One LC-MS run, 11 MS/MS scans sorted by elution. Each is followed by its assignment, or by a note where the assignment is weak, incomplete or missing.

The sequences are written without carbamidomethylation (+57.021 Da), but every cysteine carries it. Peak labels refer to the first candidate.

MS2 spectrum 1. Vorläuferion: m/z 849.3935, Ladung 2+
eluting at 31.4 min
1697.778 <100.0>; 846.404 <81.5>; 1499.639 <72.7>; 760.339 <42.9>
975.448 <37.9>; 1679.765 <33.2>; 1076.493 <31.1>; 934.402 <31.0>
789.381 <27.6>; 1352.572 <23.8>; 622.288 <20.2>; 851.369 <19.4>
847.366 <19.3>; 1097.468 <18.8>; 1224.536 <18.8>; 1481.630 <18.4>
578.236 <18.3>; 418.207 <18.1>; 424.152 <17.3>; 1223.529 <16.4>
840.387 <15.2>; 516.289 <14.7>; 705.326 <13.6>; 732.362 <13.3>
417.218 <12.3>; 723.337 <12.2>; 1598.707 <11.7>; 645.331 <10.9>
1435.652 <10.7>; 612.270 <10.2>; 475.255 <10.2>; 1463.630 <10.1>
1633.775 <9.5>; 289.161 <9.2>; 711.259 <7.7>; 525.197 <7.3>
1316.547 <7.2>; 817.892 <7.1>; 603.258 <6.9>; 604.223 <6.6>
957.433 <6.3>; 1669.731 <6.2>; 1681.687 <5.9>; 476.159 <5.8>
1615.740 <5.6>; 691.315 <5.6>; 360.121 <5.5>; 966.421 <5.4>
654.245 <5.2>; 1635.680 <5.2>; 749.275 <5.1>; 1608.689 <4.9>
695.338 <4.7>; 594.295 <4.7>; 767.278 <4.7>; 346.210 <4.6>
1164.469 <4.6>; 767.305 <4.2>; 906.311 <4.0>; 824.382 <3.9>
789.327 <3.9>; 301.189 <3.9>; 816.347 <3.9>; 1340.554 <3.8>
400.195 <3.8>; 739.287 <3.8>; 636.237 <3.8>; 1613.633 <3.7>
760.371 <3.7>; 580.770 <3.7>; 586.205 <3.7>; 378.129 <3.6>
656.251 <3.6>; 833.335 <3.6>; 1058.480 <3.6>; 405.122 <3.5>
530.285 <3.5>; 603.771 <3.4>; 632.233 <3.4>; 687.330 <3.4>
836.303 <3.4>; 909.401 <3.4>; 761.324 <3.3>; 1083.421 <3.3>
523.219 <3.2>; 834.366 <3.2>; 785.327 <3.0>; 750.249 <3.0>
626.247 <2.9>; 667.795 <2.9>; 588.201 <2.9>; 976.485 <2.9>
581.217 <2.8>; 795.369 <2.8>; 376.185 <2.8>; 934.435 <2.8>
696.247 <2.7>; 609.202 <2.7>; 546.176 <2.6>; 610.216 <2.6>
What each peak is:
| m/z | ion |
|---|---|
| 289.161 | y(2) |
| 417.218 | y(3) |
| 516.289 | y(4) |
| 645.331 | y(5) |
| 732.362 | y(6) |
| 789.381 | y(7) |
| 846.404 | y(8) |
| 975.448 | y(9) |
| 1076.493 | y(10) |
| 1223.529 | y(11) |
| 612.270 | y(11)^2 |
| 1352.572 | y(12) |
| 1499.639 | y(13) |
| 1598.707 | y(14) |
| 346.210 | b(3) |
| 475.255 | b(4) |
| 622.288 | b(5) |
| 723.337 | b(6) |
| 909.401 | b(8) |
| 966.421 | b(9) |
| 400.195 | y(3)-NH3 |
| 957.433 | y(9)-H2O |
| 1058.480 | y(10)-H2O |
| 603.258 | y(11)-H2O^2 |
| 1481.630 | y(13)-H2O |
| 705.326 | b(6)-H2O |
| 834.366 | b(7)-H2O |
| 594.295 | a(5) |
| 695.338 | a(6) |
| 840.387 | prec-H2O^2 |
| 1697.778 | prec |
| 360.121 | EM[Oxidation]T-H2O internal |
| 376.185 | VFE internal |
| 378.129 | EM[Oxidation]T internal |
| 424.152 | FEM[Oxidation] internal |
| 523.219 | VFEM[Oxidation] internal |
| 525.197 | FEM[Oxidation]T internal |
| 1224.536 | y(11) M+1 |
Best candidate: VVFEM[Oxidation]TEGGSEVQNR
Posterior probability: 99%
Other possibilities: none
Backbone bonds with an ion: 13 of 14
Order not fixed by the main ion series: N14-R15

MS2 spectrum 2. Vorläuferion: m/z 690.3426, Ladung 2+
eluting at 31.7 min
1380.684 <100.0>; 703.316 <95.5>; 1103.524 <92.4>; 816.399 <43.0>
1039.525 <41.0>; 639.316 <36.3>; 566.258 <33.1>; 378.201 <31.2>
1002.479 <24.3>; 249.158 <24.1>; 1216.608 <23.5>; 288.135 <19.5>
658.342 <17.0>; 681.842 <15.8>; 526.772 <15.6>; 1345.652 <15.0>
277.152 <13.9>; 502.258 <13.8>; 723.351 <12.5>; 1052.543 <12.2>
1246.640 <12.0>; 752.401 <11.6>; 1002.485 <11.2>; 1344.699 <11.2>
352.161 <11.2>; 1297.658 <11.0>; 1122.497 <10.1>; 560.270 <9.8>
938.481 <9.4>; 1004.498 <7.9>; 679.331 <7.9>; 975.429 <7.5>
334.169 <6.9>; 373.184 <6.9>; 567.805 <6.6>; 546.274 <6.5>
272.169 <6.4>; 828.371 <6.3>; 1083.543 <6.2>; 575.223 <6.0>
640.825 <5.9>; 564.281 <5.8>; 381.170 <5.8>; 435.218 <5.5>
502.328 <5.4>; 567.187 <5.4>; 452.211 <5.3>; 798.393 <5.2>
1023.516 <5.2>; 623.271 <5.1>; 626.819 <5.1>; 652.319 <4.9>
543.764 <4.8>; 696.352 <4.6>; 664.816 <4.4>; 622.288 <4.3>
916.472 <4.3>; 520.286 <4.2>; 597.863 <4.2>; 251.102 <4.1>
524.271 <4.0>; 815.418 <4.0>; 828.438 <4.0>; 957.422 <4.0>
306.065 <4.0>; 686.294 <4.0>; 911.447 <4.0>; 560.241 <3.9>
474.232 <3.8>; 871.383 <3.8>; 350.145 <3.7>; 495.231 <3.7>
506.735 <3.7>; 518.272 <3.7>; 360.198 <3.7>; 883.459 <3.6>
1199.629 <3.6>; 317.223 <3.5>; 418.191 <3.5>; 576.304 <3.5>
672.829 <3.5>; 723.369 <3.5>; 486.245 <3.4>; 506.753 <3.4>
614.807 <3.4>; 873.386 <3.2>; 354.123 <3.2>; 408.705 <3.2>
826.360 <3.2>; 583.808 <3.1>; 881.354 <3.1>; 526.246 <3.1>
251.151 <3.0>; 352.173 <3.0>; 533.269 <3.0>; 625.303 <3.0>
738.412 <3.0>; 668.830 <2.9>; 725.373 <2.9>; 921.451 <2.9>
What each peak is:
| m/z | ion |
|---|---|
| 452.211 | y(4) |
| 566.258 | y(5) |
| 703.316 | y(6) |
| 352.161 | y(6)^2 |
| 816.399 | y(7) |
| 408.705 | y(7)^2 |
| 1002.485 | y(8) |
| 1103.524 | y(9) |
| 1216.608 | y(10) |
| 277.152 | b(2) |
| 378.201 | b(3) |
| 564.281 | b(4) |
| 502.258 | y(5)-CH4SO |
| 639.316 | y(6)-CH4SO |
| 686.294 | y(6)-NH3 |
| 752.401 | y(7)-CH4SO |
| 798.393 | y(7)-H2O |
| 938.481 | y(8)-CH4SO |
| 1039.525 | y(9)-CH4SO |
| 546.274 | b(4)-H2O |
| 911.447 | b(7)-NH3 |
| 249.158 | a(2) |
| 658.342 | prec-CH4SO^2 |
| 251.151 | IH internal |
| 288.135 | TW internal |
Best candidate: YITWIHNAM[Oxidation]SK
Posterior probability: 99%
Other possibilities: none
Backbone bonds with an ion: 7 of 10
Order not fixed by the main ion series: A8-K11

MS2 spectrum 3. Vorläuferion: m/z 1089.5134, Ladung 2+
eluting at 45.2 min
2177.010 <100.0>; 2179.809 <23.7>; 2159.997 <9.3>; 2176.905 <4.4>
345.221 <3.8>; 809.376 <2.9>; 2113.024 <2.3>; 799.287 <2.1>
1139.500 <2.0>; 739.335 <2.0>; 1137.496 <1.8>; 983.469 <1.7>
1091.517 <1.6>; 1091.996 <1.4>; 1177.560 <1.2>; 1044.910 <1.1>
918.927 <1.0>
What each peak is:
| m/z | ion |
|---|---|
| 345.221 | y(3) |
| 1137.496 | y(9) |
| 918.927 | y(16)^2 |
| 739.335 | b(7)-NH3 |
| 809.376 | b(8)-H2O |
Best candidate: NVQQGQTATIECQM[Oxidation]DIGIR
Posterior probability: 60%
Other possibilities: none

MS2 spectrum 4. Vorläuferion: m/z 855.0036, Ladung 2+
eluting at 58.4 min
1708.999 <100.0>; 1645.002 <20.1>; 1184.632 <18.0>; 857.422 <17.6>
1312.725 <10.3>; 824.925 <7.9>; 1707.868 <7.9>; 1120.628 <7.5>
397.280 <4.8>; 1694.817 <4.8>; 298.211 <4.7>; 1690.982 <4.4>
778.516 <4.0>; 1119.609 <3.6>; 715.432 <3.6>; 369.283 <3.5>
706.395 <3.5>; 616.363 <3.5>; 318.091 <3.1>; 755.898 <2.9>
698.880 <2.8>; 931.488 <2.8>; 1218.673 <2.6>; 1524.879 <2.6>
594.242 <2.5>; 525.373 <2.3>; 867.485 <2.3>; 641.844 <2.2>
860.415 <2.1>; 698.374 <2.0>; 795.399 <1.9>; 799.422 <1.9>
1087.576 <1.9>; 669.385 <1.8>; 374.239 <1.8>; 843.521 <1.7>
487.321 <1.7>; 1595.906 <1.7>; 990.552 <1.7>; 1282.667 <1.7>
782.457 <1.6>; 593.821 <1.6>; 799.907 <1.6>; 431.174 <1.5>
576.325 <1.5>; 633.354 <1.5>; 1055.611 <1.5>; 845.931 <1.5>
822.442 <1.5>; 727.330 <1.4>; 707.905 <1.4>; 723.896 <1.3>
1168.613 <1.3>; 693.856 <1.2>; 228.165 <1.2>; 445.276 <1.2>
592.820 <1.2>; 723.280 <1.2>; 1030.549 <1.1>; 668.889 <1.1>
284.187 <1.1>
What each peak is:
| m/z | ion |
|---|---|
| 374.239 | y(3) |
| 445.276 | y(4) |
| 931.488 | y(8) |
| 1030.549 | y(9) |
| 1087.576 | y(10) |
| 1184.632 | y(11) |
| 592.820 | y(11)^2 |
| 1312.725 | y(12) |
| 706.395 | y(13)^2 |
| 1524.879 | y(14) |
| 1595.906 | y(15) |
| 298.211 | b(3) |
| 397.280 | b(4) |
| 525.373 | b(5) |
| 778.516 | b(8) |
| 576.325 | b(11)^2 |
| 669.385 | y(6)-H2O |
| 867.485 | y(8)-CH4SO |
| 1120.628 | y(11)-CH4SO |
| 369.283 | a(4) |
| 1708.999 | prec |
Best candidate: IAIVKPGVPM[Oxidation]EIALNK
Posterior probability: 99%
Other possibilities: none
Backbone bonds with an ion: 11 of 15
Order not fixed by the main ion series: P9-E11, L14-K16

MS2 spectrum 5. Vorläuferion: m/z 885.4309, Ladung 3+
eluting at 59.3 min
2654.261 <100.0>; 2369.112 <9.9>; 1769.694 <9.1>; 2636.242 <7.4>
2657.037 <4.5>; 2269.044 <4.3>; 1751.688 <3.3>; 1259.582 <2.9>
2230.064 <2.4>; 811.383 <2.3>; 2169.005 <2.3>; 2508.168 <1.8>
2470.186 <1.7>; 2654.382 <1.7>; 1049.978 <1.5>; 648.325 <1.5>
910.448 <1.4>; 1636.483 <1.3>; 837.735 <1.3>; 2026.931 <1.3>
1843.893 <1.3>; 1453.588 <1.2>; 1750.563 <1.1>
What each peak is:
| m/z | ion |
|---|---|
| 811.383 | y(7) |
| 910.448 | y(8) |
| 1259.582 | y(11) |
| 2026.931 | y(17) |
| 2169.005 | y(19) |
| 2369.112 | y(21) |
| 1843.893 | b(16) |
| 2230.064 | b(20) |
| 2508.168 | b(22) |
| 2654.261 | prec |
Best candidate: WVVTAAHCLQQTPDHVTIGDYDK
Posterior probability: 90%
Other possibilities: none
Backbone bonds with an ion: 8 of 22
Order not fixed by the main ion series: W1-V2, V3-T4, H7-T12, P13-H15, T17-D20, Y21-D22

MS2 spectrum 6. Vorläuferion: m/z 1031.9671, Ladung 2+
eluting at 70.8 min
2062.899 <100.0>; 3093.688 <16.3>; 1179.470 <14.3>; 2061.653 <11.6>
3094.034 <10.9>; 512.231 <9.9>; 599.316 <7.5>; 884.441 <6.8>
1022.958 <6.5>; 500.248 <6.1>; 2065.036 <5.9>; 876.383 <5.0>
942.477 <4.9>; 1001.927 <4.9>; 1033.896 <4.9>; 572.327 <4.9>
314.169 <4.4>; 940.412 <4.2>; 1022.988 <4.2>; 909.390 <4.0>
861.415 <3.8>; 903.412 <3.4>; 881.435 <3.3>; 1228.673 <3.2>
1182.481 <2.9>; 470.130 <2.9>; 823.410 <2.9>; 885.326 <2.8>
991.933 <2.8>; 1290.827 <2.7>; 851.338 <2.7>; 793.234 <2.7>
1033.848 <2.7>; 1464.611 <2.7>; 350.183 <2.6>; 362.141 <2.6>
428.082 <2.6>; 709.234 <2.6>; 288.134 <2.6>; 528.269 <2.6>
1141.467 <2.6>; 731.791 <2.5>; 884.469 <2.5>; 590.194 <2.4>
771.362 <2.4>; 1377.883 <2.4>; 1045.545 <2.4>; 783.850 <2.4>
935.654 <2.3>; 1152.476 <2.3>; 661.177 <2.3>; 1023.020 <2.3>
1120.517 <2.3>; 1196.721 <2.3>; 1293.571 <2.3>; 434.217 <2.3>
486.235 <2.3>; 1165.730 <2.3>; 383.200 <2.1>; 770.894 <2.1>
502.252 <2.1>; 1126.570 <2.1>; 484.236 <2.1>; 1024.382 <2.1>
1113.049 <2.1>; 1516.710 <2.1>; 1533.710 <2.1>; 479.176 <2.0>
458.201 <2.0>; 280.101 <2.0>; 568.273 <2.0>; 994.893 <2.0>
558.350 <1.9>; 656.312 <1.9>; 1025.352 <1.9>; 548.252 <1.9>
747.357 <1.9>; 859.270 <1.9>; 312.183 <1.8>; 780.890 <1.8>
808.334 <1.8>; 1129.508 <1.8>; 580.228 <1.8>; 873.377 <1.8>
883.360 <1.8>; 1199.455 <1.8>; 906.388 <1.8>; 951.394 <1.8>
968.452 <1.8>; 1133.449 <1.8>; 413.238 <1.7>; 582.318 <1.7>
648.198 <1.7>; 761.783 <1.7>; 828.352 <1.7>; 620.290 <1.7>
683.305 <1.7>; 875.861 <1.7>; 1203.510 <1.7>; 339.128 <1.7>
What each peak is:
| m/z | ion |
|---|---|
| 512.231 | y(4) |
| 1179.470 | y(11) |
| 1464.611 | y(14) |
| 314.169 | b(3) |
| 500.248 | b(4) |
| 599.316 | b(5) |
| 771.362 | b(7) |
| 884.441 | b(8) |
| 1022.958 | prec-H2O^2 |
| 2062.899 | prec |
Best candidate: ALEWVGDIGSSGDTYYSDK
Posterior probability: 90%
Other possibilities: none
Backbone bonds with an ion: 6 of 18
Order not fixed by the main ion series: A1-E3, G6-D7, G9-Y15, Y16-K19

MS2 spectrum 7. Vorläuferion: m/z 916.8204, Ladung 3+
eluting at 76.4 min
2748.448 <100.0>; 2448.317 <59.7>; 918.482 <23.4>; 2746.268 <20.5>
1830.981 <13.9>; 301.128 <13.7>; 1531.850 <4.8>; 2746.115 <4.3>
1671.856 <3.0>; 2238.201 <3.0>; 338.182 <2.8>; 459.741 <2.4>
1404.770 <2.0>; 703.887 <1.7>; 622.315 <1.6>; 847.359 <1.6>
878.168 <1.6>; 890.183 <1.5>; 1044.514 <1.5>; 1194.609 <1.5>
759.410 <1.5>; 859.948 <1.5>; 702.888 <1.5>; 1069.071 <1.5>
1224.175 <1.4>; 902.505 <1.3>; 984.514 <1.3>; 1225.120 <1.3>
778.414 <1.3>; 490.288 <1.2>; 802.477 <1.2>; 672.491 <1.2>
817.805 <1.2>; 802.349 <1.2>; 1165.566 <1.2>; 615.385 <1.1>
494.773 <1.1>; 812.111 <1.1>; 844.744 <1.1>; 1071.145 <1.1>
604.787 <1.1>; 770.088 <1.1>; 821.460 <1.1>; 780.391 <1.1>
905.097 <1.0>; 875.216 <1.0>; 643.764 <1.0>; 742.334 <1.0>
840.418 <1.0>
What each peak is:
| m/z | ion |
|---|---|
| 918.482 | y(8) |
| 459.741 | y(8)^2 |
| 1194.609 | y(10) |
| 1404.770 | y(12) |
| 702.888 | y(12)^2 |
| 1069.071 | y(18)^2 |
| 2238.201 | y(19) |
| 2448.317 | y(21) |
| 301.128 | b(2) |
| 1830.981 | b(15) |
| 984.514 | b(17)-NH3^2 |
| 2748.448 | prec |
Best candidate: YHPLTFIQTDKPIYIPGQTVNFR
Posterior probability: 90%
Other possibilities: none
Backbone bonds with an ion: 6 of 22
Order not fixed by the main ion series: Y1-H2, P3-L4, F6-K11, P12-I13, Y14-I15, P16-R23

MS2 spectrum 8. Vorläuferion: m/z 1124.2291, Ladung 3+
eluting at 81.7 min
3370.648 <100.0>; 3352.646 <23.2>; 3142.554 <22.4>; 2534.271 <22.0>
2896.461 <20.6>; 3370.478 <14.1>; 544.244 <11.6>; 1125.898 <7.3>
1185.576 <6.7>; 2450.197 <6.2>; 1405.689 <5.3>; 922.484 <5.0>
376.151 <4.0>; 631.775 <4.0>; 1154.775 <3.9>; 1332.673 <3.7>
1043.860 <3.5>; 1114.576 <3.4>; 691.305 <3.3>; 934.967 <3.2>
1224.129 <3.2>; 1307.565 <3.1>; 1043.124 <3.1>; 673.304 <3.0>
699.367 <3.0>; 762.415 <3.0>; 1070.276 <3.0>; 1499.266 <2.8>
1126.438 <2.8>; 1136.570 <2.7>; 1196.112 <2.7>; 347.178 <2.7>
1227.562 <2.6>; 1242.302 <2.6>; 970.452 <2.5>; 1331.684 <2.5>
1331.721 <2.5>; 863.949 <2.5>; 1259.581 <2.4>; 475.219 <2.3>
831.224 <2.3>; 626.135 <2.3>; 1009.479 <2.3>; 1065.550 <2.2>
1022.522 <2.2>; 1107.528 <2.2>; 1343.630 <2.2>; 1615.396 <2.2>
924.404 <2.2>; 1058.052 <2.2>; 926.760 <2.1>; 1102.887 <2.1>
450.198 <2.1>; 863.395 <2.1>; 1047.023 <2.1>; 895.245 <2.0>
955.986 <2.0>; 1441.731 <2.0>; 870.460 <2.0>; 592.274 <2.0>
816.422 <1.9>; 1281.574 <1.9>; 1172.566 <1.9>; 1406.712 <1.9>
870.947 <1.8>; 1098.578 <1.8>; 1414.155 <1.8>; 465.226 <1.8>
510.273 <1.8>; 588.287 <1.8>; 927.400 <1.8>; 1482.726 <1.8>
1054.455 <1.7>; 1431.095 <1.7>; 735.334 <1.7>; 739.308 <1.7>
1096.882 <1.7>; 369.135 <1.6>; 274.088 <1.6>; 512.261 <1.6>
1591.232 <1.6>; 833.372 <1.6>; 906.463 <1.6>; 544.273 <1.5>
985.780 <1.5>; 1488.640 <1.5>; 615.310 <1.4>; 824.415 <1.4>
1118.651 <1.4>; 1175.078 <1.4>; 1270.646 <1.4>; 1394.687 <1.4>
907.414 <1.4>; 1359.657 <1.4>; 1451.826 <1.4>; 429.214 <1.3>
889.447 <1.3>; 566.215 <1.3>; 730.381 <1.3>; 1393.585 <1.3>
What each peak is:
| m/z | ion |
|---|---|
| 824.415 | y(7) |
| 1022.522 | y(9) |
| 1185.576 | y(10) |
| 762.415 | y(13)^2 |
| 870.460 | y(15)^2 |
| 1224.129 | y(21)^2 |
| 2534.271 | y(22) |
| 1331.684 | y(23)^2 |
| 2896.461 | y(25) |
| 3142.554 | y(27) |
| 376.151 | b(3) |
| 475.219 | b(4) |
| 924.404 | b(8) |
| 1175.078 | b(20)^2 |
| 2450.197 | b(21) |
| 544.244 | b(5)-H2O |
| 691.305 | b(6)-H2O |
| 1394.687 | b(25)-H2O^2 |
| 1102.887 | prec-CH4SO^3 |
| 3370.648 | prec |
| 450.198 | SFQS internal |
Best candidate: EVM[Oxidation]VSFQSGYIFVQTDKPIYTPASTVQYR
Posterior probability: 90%
Other possibilities: none
Backbone bonds with an ion: 12 of 28
Order not fixed by the main ion series: E1-V2, S5-F6, G9-Q14, T15-D16, K17-I19, A23-R29

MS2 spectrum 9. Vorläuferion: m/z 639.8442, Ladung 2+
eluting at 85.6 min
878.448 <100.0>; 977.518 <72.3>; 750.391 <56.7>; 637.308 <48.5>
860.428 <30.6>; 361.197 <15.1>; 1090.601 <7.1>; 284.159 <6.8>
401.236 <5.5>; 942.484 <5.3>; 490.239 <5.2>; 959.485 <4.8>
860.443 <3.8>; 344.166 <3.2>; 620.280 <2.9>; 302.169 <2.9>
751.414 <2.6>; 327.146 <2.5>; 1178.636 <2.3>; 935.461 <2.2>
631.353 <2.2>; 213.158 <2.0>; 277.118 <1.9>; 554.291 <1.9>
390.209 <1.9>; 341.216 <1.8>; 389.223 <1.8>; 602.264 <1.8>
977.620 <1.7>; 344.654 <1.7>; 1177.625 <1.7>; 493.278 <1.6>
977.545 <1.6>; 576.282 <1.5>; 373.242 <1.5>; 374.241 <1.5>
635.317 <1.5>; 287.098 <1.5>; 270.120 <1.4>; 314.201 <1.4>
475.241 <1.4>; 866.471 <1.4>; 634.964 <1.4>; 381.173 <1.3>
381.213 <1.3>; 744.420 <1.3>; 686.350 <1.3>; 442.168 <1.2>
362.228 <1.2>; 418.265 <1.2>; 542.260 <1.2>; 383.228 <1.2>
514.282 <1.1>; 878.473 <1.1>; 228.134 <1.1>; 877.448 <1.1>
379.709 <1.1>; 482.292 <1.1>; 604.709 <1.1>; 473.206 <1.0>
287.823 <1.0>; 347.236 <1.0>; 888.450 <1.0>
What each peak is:
| m/z | ion |
|---|---|
| 361.197 | y(2) |
| 490.239 | y(3) |
| 637.308 | y(4) |
| 750.391 | y(5) |
| 878.448 | y(6) |
| 977.518 | y(7) |
| 1090.601 | y(8) |
| 1177.625 | y(9) |
| 302.169 | b(3) |
| 401.236 | b(4) |
| 620.280 | y(4)-NH3 |
| 860.443 | y(6)-H2O |
| 284.159 | b(3)-H2O |
| 383.228 | b(4)-H2O |
| 373.242 | a(4) |
| 213.158 | IV internal |
| 228.134 | VQ internal |
| 277.118 | FE internal |
| 341.216 | IVQ internal |
| 576.282 | LFEW internal |
| 1178.636 | y(9) M+1 |
Best candidate: TSIVQLFEWR
Posterior probability: 99%
Other possibilities: none
Backbone bonds with an ion: 8 of 9
Order not fixed by the main ion series: W9-R10

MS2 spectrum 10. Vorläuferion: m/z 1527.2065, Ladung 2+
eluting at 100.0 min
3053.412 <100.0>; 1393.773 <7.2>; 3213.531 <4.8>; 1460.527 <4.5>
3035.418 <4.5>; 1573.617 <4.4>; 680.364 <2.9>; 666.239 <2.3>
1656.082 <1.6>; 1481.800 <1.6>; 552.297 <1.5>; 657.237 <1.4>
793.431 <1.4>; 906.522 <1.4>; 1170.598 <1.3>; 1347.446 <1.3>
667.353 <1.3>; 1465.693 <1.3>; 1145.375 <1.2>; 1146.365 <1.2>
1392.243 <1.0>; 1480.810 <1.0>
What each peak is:
| m/z | ion |
|---|---|
| 1393.773 | y(13) |
| 1480.810 | y(14) |
| 1460.527 | b(13) |
| 1573.617 | b(14) |
| 3053.412 | prec |
Best candidate: LSGCM[Oxidation]VTEEGCGYLSAALSSNLIAFCVK
Posterior probability: 60%
Other possibilities: none

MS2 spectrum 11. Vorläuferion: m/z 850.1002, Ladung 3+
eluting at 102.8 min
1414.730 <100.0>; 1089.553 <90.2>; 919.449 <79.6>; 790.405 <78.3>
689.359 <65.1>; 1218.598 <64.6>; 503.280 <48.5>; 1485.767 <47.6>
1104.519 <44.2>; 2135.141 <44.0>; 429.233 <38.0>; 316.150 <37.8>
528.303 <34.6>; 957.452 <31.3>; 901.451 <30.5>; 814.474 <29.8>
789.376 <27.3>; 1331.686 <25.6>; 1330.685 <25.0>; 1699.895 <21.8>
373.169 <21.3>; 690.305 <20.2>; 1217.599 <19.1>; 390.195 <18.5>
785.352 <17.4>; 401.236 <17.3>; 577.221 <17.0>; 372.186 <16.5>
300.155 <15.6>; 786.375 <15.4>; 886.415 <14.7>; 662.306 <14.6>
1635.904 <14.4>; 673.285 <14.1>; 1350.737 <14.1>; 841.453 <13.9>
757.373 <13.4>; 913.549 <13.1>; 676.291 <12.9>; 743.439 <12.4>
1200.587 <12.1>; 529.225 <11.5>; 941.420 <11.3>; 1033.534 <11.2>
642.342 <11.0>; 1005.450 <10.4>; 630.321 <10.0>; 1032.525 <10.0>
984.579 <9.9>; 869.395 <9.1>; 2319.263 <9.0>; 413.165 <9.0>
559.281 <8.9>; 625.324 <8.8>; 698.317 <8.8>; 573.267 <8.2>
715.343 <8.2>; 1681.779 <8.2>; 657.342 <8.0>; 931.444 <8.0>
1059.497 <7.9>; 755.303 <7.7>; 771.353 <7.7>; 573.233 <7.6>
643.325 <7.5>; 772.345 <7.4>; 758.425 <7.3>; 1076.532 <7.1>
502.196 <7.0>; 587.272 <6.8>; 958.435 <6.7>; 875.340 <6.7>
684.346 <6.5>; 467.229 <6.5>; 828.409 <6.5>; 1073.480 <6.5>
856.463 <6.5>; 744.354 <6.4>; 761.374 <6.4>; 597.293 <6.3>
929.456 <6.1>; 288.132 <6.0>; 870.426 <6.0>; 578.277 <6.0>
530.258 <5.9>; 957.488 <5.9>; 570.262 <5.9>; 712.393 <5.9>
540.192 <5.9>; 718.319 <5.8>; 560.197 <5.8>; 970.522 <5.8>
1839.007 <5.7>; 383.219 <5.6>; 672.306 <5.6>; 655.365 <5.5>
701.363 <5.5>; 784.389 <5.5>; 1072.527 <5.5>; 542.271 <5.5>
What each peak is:
| m/z | ion |
|---|---|
| 390.195 | y(3) |
| 503.280 | y(4) |
| 689.359 | y(5) |
| 790.405 | y(6) |
| 919.449 | y(7) |
| 1032.525 | y(8) |
| 1089.553 | y(9) |
| 1218.598 | y(10) |
| 1331.686 | y(11) |
| 316.150 | b(3) |
| 429.233 | b(4) |
| 528.303 | b(5) |
| 642.342 | b(6) |
| 757.373 | b(7) |
| 886.415 | b(8) |
| 957.452 | b(9) |
| 1104.519 | b(10) |
| 1217.599 | b(11) |
| 1330.685 | b(12) |
| 372.186 | y(3)-H2O |
| 373.169 | y(3)-NH3 |
| 1072.527 | y(9)-NH3 |
| 657.342 | y(11)-H2O^2 |
| 625.324 | b(6)-NH3 |
| 869.395 | b(8)-NH3 |
| 1200.587 | b(11)-NH3 |
| 401.236 | a(4) |
| 929.456 | a(9) |
| 288.132 | TW internal |
| 300.155 | LEG internal |
| 530.258 | LETW internal |
| 1033.534 | y(8) M+1 |
Best candidate: SDLIVNDEAFLLEGLETWIQDK
Posterior probability: 99%
Other possibilities: none
Backbone bonds with an ion: 17 of 21
Order not fixed by the main ion series: S1-L3, Q20-K22

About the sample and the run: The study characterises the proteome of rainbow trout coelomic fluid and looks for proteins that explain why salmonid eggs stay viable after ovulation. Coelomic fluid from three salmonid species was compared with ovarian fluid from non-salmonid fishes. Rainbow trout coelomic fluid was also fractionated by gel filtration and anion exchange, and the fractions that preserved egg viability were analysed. Protease for the digest: trypsin. Instrument for these spectra: timsTOF Pro.